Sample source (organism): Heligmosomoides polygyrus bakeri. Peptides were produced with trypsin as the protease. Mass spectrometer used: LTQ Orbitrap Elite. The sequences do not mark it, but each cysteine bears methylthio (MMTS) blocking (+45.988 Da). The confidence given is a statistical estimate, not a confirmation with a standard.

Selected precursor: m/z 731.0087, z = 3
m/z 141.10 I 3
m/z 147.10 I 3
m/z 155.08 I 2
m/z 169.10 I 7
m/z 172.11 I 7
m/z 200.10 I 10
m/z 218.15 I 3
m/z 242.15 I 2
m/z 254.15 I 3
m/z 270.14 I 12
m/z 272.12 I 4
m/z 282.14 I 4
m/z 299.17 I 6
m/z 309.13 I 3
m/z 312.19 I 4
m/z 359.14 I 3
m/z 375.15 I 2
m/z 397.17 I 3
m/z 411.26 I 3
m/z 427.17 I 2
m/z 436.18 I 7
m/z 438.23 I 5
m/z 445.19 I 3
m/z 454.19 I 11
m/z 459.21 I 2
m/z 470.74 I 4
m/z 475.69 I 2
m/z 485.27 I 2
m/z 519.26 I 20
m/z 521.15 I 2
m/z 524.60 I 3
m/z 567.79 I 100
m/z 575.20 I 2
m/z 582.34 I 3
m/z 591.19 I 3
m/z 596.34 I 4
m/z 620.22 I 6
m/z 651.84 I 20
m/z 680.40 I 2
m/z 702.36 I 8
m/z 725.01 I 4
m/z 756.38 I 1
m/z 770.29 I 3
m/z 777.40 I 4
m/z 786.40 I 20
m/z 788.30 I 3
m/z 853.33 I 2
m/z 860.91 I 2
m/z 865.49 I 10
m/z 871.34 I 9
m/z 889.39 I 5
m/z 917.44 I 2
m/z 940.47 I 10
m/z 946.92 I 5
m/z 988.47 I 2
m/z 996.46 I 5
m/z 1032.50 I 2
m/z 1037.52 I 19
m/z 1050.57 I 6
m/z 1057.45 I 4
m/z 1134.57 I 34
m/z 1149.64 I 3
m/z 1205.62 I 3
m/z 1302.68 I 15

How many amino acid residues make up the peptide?
22 amino acid residues.

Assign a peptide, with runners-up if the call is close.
{"QAVDGCPATPAPPPSHGMNVAK": 0.99}

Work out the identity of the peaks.
int PA-CO 141.10, int PA 169.10, a2+ 172.11, b2+ 200.10, y2+ 218.15, int PAT 270.14, b3-NH3+ 282.14, b3+ 299.17, b4-NH3+ 397.17, int PATPA 438.23, b5-NH3+ 454.19, y9++ 470.74, y10++ 519.26, y11++ 567.79, b6+ 620.22, y13++ 651.84, y14++ 702.36, prec-H2O+++ 725.01, y7+ 756.38, b8-H2O+ 770.29, y16-H2O++ 777.40, y16++ 786.40, b8+ 788.30, y17++ 860.91, b9-H2O+ 871.34, y9+ 940.47, y19++ 946.92, y20++ 996.46, y10+ 1037.52, b11+ 1057.45, y11+ 1134.57, y12+ 1205.62, y13+ 1302.68

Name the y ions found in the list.
y2, y7, y9, y10, y11, y12, y13, y14, y16, y17, y19 and y20.

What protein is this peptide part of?
SCP domain-containing protein (HPBE_LOCUS7372, A0A3P7XCT8), residues 88 to 109.

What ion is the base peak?
The ion at m/z 567.79 is y11++, corresponding to the last 11 residues (PPPSHGMNVAK), charge 2+.